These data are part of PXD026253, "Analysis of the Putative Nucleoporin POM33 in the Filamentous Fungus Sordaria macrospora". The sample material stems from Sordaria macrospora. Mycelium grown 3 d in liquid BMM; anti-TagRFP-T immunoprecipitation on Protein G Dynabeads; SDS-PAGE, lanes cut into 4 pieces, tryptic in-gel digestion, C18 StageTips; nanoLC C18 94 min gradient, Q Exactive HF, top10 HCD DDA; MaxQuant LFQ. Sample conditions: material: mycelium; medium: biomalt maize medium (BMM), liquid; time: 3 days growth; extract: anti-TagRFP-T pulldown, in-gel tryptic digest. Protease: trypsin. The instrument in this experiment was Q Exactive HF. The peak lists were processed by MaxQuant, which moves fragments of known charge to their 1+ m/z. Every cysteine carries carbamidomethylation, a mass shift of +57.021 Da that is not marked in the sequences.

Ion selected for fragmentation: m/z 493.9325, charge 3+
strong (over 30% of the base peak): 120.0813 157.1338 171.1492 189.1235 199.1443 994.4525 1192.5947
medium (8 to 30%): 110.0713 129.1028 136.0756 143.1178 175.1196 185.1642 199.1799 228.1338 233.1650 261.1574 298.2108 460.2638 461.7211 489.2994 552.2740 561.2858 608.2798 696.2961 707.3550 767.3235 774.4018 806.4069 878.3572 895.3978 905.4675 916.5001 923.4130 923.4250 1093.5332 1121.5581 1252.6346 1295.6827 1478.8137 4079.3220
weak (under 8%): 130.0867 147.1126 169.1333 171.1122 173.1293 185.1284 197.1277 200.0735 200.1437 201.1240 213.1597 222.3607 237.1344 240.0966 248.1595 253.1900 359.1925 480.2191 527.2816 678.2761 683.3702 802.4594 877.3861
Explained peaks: 189.1235 is y2+ +VA; 199.1443 is b2+ +VV; 298.2108 is b3+ +V; 806.4069 is b8+; 905.4675 is b9+ +V; 1121.5581 is b11+ +SE; 561.2858 is b11++; 1192.5947 is b12+ +A; 171.1122 is y2-H2O+; 552.2740 is b11-H2O++; 171.1492 is a2+; 110.0713 is H immonium
Proposed sequence: VVVQADGHVSEAVVA (confidence 0.99)
PTMs: none
Precursor error: +1.9 ppm
Share of listed intensity explained: 36%
Bonds covered: 7 of 14
Organism: Sordaria macrospora
Precursor neutral mass: 1478.776 Da
Residues the ladder does not order: Q4-H8, S10-E11, V14-A15